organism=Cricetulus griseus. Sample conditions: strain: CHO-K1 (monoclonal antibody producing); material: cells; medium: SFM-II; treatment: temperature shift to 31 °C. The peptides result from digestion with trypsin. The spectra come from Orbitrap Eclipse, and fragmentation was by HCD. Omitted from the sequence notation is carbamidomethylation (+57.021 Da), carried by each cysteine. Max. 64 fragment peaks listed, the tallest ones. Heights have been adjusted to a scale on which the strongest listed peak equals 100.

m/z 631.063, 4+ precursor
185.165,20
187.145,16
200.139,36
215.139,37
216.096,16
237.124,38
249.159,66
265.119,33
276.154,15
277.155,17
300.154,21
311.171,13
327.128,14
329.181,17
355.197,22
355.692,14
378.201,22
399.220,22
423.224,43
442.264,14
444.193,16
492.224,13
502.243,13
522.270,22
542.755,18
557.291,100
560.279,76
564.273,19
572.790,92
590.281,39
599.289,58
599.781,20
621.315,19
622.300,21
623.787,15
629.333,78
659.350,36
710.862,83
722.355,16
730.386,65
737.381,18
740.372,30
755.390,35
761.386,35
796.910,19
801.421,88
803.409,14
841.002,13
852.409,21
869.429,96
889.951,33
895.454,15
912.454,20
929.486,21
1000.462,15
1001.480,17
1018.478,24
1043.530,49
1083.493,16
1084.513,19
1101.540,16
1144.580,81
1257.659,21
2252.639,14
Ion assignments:
- 276.154: y2
- 423.224: y3
- 560.279: y4
- 659.350: y5
- 730.386: y6
- 801.421: y7
- 929.486: y8
- 1043.530: y9
- 522.270: y9++
- 1144.580: y10
- 572.790: y10++
- 1257.659: y11
- 629.333: y11++
- 710.862: y12++
- 761.386: y13++
- 200.139: b2
- 329.181: b3
- 442.264: b4
- 557.291: b5
- 755.390: b7
- 378.201: b7++
- 869.429: b8
- 1000.462: b9
- 1101.540: b10
- 912.454: y8-NH3
- 564.273: y10-NH3++
- 311.171: b3-H2O
- 737.381: b7-H2O
- 852.409: b8-NH3
- 492.224: b9-NH3++
- 1083.493: b10-H2O
- 1084.513: b10-NH3
- 542.755: b10-NH3++
- 623.787: b11-H2O++
- 187.145: int IT-CO
- 215.139: int IT
- 216.096: int TN
- 237.124: int TY-CO
- 249.159: int YI-CO
- 265.119: int TY
- 277.155: int YI
- 444.193: int PTNM
Possible peptides:
#1 AKELDPTNMTYITNQAAVHFEK	0.99
Molecular formula: C111H173N29O36S
Monoisotopic mass: 2520.2319 Da
Cleavages seen: 18 of 21
Observed mass: 2520.223 Da
Order not fixed by the main ion series: A1-K2, P6-T7, E21-K22